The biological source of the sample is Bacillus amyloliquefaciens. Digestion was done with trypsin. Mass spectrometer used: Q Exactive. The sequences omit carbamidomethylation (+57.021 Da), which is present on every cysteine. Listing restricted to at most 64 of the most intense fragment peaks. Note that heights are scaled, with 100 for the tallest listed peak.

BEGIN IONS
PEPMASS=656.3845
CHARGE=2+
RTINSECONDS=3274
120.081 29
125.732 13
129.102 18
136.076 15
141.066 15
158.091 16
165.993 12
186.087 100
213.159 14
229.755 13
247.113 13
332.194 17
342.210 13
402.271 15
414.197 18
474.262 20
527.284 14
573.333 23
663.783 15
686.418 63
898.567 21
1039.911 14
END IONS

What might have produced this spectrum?
* ANLDLVLVAANAK, probability 99%

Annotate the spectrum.
129.102 [y1-H2O] | 158.091 [a2] | 186.087 [b2] | 213.159 [int LV] | 332.194 [y3] | 414.197 [b4] | 474.262 [y5] | 527.284 [b5] | 573.333 [y6] | 686.418 [y7] | 898.567 [y9]

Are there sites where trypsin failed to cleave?
There are none.